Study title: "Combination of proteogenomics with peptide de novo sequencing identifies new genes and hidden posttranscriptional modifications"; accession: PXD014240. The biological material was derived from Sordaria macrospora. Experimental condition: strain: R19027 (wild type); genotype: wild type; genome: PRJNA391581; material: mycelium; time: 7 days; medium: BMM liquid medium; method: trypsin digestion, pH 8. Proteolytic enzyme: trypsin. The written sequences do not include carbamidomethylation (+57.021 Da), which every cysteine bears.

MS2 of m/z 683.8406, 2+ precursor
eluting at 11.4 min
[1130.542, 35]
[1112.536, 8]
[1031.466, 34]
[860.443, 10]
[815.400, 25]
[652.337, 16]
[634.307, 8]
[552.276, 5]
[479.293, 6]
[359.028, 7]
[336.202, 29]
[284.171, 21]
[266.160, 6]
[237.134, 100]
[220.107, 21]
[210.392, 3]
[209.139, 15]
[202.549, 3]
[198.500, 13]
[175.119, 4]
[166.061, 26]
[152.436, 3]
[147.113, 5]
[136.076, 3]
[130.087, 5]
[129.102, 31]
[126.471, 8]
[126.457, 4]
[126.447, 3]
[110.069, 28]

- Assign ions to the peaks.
  147.113: y1, 284.171: y2, 652.337: y6, 815.400: y7, 1031.466: y9, 1130.542: y10, 634.307: y11²⁺, 237.134: b2, 336.202: b3, 552.276: b5, 129.102: y1-H2O, 130.087: y1-NH3, 266.160: y2-H2O, 1112.536: y10-H2O, 209.139: a2, 110.069: immonium H, 136.076: immonium Y

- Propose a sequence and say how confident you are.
  VHVTDYPVGDHK (prob. 99%)

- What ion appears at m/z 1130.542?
  You are looking at y10 at m/z 1130.542, which corresponds to the last 10 residues (VTDYPVGDHK), charge 1+.